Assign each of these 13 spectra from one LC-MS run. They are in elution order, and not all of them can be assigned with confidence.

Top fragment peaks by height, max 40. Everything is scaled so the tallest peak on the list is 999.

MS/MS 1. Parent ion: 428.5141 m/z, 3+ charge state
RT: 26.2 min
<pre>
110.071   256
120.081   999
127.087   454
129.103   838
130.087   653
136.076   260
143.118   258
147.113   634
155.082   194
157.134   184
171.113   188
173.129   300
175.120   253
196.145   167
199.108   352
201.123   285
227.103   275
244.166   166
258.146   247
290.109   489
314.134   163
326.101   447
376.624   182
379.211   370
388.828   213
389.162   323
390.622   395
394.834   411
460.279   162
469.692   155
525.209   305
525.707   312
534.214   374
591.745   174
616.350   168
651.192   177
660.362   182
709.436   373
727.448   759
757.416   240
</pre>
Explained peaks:
ion	m/z
y1+	147.113
y4+	460.279
y5++	314.134
y10++	591.745
y10+++	394.834
b2+	199.108
y1-H2O+	129.103
y1-NH3+	130.087
y2-H2O+	258.146
y8-H2O++	469.692
y9-H2O++	534.214
a2+	171.113
Call: TPEVDDEALEK plus a calcium ion in place of two protons (+37.947 Da), site not determined
Est. probability: 90%

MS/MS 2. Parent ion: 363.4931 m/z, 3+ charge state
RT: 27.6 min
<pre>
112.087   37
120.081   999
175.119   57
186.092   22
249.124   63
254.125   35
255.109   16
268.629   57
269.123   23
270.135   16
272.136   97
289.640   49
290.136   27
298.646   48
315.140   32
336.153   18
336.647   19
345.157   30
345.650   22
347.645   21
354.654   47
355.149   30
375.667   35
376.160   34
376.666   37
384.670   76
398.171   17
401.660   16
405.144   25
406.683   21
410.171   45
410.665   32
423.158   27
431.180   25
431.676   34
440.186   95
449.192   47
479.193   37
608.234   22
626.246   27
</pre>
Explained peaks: nothing assigned
Call: no peptide assigned

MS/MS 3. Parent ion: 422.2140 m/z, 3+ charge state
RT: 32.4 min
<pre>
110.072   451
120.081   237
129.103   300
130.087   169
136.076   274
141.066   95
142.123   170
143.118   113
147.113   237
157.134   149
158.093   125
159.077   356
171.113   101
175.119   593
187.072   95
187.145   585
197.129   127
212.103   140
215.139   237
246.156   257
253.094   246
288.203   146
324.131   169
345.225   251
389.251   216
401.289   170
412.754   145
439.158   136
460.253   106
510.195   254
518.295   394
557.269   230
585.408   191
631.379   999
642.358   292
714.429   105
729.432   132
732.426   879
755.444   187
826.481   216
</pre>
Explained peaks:
ion	m/z
y1+	175.119
y2+	246.156
y3+	345.225
y4+	460.253
y6+	642.358
y7+	755.444
y8+	826.481
b2+	187.072
b4+	439.158
b5+	510.195
y1-NH3+	158.093
a2+	159.077
ADH internal	324.131
H immonium	110.072
Call: DADHALLS[Dehydrated]DVAR
Est. probability: 85%
Mods: dehydration on S8 | Intensity explained: 34% | Bonds covered: 8 of 11

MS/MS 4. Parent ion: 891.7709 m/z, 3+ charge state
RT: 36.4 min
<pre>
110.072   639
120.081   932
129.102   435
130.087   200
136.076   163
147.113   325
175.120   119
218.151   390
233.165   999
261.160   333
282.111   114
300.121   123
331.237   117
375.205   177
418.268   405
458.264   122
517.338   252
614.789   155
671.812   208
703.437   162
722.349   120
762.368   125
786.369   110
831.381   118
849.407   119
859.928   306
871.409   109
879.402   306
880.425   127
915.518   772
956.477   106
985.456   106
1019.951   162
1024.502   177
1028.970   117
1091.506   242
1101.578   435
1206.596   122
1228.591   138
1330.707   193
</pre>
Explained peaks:
ion	m/z
y1+	147.113
y2+	218.151
y3+	331.237
y4+	418.268
y5+	517.338
y7+	703.437
y9+	915.518
y9++	458.264
y11+	1101.578
y13+	1330.707
y19++	1024.502
y22++	1206.596
b2+	261.160
b3+	375.205
b6+	762.368
b9+	1091.506
b10+	1228.591
b10++	614.789
b11++	671.812
b12++	722.349
b13++	786.369
b15++	879.402
b17++	985.456
b18++	1028.970
y1-H2O+	129.102
y1-NH3+	130.087
b7-H2O+	831.381
b18-H2O++	1019.951
a2+	233.165
PDS-H2O internal	282.111
PDS internal	300.121
H immonium	110.072
F immonium	120.081
Y immonium	136.076
Call: FINSYHSLEHNTQGEPDSVVSLAK selected as M+1
Est. probability: 99%
Mods: none | Intensity explained: 91% | Bonds covered: 17 of 23

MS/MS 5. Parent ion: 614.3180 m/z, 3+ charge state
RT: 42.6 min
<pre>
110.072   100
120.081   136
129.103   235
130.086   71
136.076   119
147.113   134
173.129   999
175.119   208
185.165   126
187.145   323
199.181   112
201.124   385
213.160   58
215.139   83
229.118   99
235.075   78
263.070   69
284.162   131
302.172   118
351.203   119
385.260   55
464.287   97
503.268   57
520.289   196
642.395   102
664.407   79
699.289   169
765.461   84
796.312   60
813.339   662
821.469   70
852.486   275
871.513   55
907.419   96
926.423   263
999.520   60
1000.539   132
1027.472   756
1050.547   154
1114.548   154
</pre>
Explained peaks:
ion	m/z
y1+	175.119
y3+	385.260
y7+	821.469
b9+	907.419
H immonium	110.072
Call: SAQDIALADLPTTHPIR with a sodium ion in place of a proton (+21.982 Da); the site is not settled
Est. probability: 20%
Close rivals: EPALRTPYGETFFRR selected as M+1 [15%]

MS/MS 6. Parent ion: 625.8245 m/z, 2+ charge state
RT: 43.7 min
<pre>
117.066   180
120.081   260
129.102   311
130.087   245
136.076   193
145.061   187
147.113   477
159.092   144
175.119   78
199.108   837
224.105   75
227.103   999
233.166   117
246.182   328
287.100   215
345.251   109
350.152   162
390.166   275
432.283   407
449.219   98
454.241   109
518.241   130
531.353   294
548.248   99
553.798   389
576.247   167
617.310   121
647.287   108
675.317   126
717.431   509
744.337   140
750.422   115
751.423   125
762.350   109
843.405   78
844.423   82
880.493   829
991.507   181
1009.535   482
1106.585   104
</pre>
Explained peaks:
ion	m/z
y1+	147.113
y2+	246.182
y3+	345.251
y4+	432.283
y5+	531.353
y6+	717.431
y7+	880.493
y8+	1009.535
y9+	1106.585
y9++	553.798
b2+	145.061
y1-H2O+	129.102
y1-NH3+	130.087
b3-H2O+	224.105
a2+	117.066
p-NH3++	617.310
PE-CO internal	199.108
PE internal	227.103
YW internal	350.152
PEY internal	390.166
YWV internal	449.219
PEYW internal	576.247
PEYWV internal	675.317
PEYWVS internal	762.350
Y immonium	136.076
W immonium	159.092
Call: GSPEYWVSVVK
Est. probability: 99%
Mods: none | Intensity explained: 82% | Bonds covered: 9 of 10

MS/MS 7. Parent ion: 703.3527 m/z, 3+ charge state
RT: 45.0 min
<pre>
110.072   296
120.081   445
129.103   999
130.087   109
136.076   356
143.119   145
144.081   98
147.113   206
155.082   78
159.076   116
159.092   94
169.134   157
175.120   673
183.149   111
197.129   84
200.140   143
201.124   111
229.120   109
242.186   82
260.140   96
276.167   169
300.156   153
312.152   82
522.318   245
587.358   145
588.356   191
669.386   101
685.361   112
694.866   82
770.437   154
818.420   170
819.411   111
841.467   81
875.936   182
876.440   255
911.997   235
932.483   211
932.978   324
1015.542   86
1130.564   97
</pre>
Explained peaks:
ion	m/z
y1+	175.120
y4+	522.318
y5+	669.386
y6+	770.437
y7+	841.467
y9+	1015.542
y10+	1130.564
a2+	159.076
H immonium	110.072
F immonium	120.081
Call: GEPVDNLGPVDSSATFPIHR
Est. probability: 90%
Mods: none | Intensity explained: 30% | Bonds covered: 7 of 19 | Cleavage: one end was not made by the enzyme

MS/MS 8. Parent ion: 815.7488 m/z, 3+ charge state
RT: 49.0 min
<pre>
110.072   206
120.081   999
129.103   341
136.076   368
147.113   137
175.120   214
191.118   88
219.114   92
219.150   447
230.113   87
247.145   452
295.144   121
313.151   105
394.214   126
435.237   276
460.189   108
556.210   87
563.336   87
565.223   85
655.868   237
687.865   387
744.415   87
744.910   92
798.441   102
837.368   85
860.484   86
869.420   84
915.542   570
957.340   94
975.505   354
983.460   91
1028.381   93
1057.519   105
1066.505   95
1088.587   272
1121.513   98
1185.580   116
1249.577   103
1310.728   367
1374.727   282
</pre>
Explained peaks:
ion	m/z
y1+	175.120
y3+	435.237
y4+	563.336
y8+	915.542
y12+	1374.727
y12++	687.865
y13++	744.415
b2+	247.145
b3+	394.214
y12-CH4SO+	1310.728
y12-CH4SO++	655.868
a2+	219.150
FA-CO internal	191.118
FA internal	219.114
FF internal	295.144
PSQ internal	313.151
PSQM[Oxidation] internal	460.189
F immonium	120.081
Y immonium	136.076
y13++ isotope	744.910
Call: VFFANDTYLPSQM[Oxidation]PAALKPYR
Est. probability: 85%
Mods: oxidation on M13 | Intensity explained: 67% | Bonds covered: 8 of 20

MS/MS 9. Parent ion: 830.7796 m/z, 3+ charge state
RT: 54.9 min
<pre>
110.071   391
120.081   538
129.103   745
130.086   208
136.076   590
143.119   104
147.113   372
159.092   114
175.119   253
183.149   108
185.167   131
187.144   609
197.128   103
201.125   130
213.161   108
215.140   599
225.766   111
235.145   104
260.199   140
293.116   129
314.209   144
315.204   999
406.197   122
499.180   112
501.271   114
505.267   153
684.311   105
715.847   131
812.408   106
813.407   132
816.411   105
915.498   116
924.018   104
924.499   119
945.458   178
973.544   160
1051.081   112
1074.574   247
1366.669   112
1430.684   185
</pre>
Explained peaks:
ion	m/z
y1+	147.113
y9+	945.458
y14+	1430.684
y14++	715.847
b2+	215.140
b3+	314.209
y1-H2O+	129.103
y1-NH3+	130.086
b2-H2O+	197.128
a2+	187.144
YEL internal	406.197
LVYE internal	505.267
Y immonium	136.076
Call: TLVYELVIKPM[Oxidation]LGAPTDAAEVDK selected as M+1
Est. probability: 55%

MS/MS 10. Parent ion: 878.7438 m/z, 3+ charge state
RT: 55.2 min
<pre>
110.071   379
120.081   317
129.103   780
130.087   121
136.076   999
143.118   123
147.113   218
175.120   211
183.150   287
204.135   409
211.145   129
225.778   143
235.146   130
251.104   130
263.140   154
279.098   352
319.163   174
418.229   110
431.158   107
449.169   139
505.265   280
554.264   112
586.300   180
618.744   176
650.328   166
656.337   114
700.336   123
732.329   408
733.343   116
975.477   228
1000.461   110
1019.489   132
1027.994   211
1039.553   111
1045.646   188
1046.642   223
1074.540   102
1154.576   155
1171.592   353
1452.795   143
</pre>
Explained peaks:
ion	m/z
y1+	147.113
y2+	204.135
y3+	319.163
y4+	418.229
y5+	505.265
y10+	975.477
y11+	1074.540
y12+	1171.592
y12++	586.300
y20++	1027.994
b2+	279.098
b13++	732.329
y1-H2O+	129.103
y1-NH3+	130.087
y12-NH3+	1154.576
y20-NH3++	1019.489
b4-H2O+	449.169
a2+	251.104
F immonium	120.081
Y immonium	136.076
Call: YDSTLGIFDADVKPVGDNAISVDGK and a calcium ion in place of two protons (+37.947 Da), position not fixed by the fragments
Est. probability: 40%

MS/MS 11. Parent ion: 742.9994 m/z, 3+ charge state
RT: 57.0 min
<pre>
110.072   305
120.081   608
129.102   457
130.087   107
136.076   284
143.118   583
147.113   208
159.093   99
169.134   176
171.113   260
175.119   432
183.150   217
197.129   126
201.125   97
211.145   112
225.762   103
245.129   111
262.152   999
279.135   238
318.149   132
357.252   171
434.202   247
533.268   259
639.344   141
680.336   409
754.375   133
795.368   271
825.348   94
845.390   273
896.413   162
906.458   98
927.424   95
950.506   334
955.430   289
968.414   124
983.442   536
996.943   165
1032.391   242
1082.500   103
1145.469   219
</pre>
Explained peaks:
ion	m/z
y1+	175.119
y2+	262.152
y4+	434.202
y5+	533.268
y6+	680.336
y7+	795.368
y8+	896.413
y9+	983.442
y10+	1082.500
y15++	845.390
y17++	955.430
b2+	171.113
b3+	318.149
b9+	1032.391
b10+	1145.469
a2+	143.118
F immonium	120.081
Y immonium	136.076
Call: GIM[Oxidation]GYVEEDLVSTDFVGDSR plus a sodium ion in place of a proton (+21.982 Da), site not determined
Est. probability: 90%

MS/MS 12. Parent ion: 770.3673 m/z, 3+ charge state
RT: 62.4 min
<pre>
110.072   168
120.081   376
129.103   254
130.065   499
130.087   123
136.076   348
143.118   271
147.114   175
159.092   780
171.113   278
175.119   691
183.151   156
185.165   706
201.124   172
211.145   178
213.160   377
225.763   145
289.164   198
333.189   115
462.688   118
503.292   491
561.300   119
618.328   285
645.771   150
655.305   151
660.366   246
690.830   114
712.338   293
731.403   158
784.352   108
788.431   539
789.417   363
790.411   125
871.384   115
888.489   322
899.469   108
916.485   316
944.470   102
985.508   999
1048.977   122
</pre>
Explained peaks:
ion	m/z
y1+	175.119
y5+	561.300
y6+	660.366
y7+	789.417
y8+	888.489
y13++	712.338
y19++	1048.977
b2+	213.160
y12-NH3++	655.305
a2+	185.165
Call: VIIDQDSDPDATIVEVTLGDR with a potassium ion in place of a proton (+37.956 Da); the site is not settled
Est. probability: 40%

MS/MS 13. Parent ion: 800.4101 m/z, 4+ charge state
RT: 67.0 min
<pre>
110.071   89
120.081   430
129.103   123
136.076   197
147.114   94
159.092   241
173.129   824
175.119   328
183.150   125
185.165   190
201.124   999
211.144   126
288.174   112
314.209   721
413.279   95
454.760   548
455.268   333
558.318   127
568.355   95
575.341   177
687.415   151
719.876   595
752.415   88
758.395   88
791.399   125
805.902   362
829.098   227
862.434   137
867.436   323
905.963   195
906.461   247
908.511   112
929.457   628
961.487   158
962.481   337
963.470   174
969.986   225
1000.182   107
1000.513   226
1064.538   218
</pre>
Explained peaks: nothing assigned
Call: unidentified

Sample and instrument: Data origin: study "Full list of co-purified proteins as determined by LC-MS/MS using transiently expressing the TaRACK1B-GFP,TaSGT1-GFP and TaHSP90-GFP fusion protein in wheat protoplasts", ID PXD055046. The sample was taken from Triticum aestivum. Sample conditions: material: protoplasts; genotype: transient expression of TaSGT1-GFP; treatment: bait TaSGT1-GFP; time: 16 h after transfection; extract: immunoprecipitation eluate. For digestion, trypsin was used. Fragmented using HCD.